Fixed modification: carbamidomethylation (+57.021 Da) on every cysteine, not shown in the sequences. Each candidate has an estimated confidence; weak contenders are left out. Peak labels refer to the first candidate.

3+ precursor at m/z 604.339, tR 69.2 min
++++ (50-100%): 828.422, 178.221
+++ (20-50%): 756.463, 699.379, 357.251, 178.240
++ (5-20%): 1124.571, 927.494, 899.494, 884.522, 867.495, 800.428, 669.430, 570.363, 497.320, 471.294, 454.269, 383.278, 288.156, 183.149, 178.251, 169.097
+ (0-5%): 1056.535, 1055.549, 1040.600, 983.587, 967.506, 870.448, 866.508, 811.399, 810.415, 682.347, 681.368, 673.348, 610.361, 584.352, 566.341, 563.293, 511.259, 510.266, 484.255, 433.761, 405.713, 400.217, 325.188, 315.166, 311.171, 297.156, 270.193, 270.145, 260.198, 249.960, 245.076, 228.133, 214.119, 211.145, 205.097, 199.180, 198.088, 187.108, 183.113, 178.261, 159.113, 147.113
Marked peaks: [(147.113, "y1 +K"), (260.198, "y2 +I"), (357.251, "y3 +P"), (471.294, "y4 +N"), (570.363, "y5 +V"), (669.430, "y6 +V"), (756.463, "y7 +S"), (884.522, "y8 +Q"), (983.587, "y9 +V"), (270.193, "b2 +RI"), (383.278, "b3 +I"), (497.320, "b4 +N"), (584.352, "b5 +S"), (699.379, "b6 +D"), (828.422, "b7 +E"), (927.494, "b8 +V"), (1055.549, "b9 +Q"), (454.269, "y4-NH3"), (866.508, "y8-H2O"), (867.495, "y8-NH3"), (433.761, "y8-H2O 2+"), (566.341, "b5-H2O"), (681.368, "b6-H2O"), (682.347, "b6-NH3"), (810.415, "b7-H2O"), (811.399, "b7-NH3"), (405.713, "b7-H2O 2+"), (1124.571, "b10-H2O"), (800.428, "a7"), (899.494, "a8"), (159.113, "SV-CO internal"), (169.097, "SV-H2O internal"), (183.149, "PI-CO internal"), (187.108, "SV internal"), (211.145, "PI internal"), (214.119, "VN internal"), (228.133, "IN internal"), (245.076, "DE internal"), (297.156, "INS-H2O internal"), (311.171, "VNP internal"), (315.166, "INS internal"), (325.188, "NPI internal"), (400.217, "SVVN internal")]
ID: RIINSDEVQSVVNPIK 99%
Cleavage: one end was not made by the enzyme

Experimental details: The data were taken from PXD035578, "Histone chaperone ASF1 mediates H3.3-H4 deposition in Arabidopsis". The sample comes from Arabidopsis thaliana. Sample conditions: strain: Col-0; method: IP-MS, 140 min gradient, Orbitrap. The enzyme used for digestion was trypsin. For these spectra the fragmentation method was HCD.